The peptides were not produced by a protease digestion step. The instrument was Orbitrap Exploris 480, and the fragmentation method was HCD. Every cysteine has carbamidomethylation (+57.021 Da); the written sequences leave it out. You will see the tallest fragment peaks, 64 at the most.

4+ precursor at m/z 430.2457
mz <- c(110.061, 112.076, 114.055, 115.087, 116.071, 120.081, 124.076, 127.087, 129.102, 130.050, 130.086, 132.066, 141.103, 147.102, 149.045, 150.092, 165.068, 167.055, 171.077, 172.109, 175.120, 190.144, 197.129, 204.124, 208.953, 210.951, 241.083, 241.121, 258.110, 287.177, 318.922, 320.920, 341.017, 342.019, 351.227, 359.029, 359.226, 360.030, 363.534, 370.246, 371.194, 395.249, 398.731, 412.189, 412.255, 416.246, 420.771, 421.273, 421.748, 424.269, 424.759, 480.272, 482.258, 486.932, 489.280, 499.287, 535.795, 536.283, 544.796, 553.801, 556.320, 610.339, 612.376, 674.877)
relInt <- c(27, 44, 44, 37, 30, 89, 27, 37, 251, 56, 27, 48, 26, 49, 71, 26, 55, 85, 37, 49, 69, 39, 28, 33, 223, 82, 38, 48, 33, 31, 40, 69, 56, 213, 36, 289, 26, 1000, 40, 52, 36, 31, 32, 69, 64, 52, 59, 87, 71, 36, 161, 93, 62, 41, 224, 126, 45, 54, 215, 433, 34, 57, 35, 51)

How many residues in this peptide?
Residue count: 13.

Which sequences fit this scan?
KLQEIEEFKERLR [99%]

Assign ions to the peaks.
120.081,F immonium
175.120,y1
287.177,y4^2
351.227,y5^2
370.246,b3
371.194,internal-LQE
416.246,y6-NH3^2
424.759,y6^2
480.272,y7-H2O^2
482.258,b4-NH3
489.280,y7^2
499.287,b4
544.796,y8-H2O^2
553.801,y8^2
556.320,y4-NH3
610.339,y9^2
612.376,b5
674.877,y10^2

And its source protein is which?
Protein PET100 homolog, mitochondrial (PET100, P0DJ07), residues 46 to 58.